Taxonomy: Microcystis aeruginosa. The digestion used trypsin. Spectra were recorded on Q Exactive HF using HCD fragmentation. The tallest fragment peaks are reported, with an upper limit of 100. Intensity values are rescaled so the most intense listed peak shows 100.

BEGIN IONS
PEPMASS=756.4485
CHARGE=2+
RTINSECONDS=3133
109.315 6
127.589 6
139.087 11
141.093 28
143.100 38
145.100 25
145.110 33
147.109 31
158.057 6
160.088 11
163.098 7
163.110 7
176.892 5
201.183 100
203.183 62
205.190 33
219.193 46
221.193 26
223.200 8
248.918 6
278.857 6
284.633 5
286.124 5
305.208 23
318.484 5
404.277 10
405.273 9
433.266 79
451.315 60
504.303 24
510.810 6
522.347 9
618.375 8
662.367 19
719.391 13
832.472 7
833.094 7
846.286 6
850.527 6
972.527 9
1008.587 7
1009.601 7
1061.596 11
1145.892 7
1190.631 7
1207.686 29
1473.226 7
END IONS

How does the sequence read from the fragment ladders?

The neutral mass is 1510.882 Da for the 2+ precursor at m/z 756.4485.

Reading the y ions from the C-terminus, with water plus a proton (19.018) as the start:
y1 451.315: +432.297 = K(+304.21)
y2 522.347: +71.032 = A
y? 850.527: +328.180 = residues not identified by this step
y? 1008.587: +158.060 = tentatively A + S, or G + T, order unknown
Last y -> MH+ (whole peptide): 503.30 = tentatively A + Q, after taking off the terminal +304.21, order unknown

b series, read from the N-terminus, beginning at a proton (1.007):
b1 433.266: +432.259 = Q with the terminal +304.21
b2 504.303: +71.037 = A
b4 662.367: +158.064 = tentatively A + S, or G + T, order unknown
b5 719.391: +57.024 = G
b6 832.472: +113.081 = L/I
b? 1061.596: +229.124 = tentatively Q + T, order unknown
Subtract the last b ion from the whole peptide (MH+, less water): 432.28 = K(+304.21)

b 832.472 plus y 522.347 differs from the neutral mass plus two protons by 158.08 = tentatively A + S, or G + T, order unknown

Combined: (+304.21)-QA[gap 158.064]GL[gap 158.08]AK(+304.21). These steps give only the mass of each gap. Mass does not tell L from I, so L stands for either.

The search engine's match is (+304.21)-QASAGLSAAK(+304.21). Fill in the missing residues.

158.064 = SA (calculated 158.069)
158.08 = SA (calculated 158.069)
Peptide mass: 1510.893 Da (calculated).

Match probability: 0.99
Fragment assignments: y1 451.315 | y2 522.347 | y6 850.527 | y8 1008.587 | b1 433.266 | b2 504.303 | b4 662.367 | b5 719.391 | b6 832.472 | b9 1061.596 | b8-H2O 972.527 | a1 405.273 | whole tag 305.208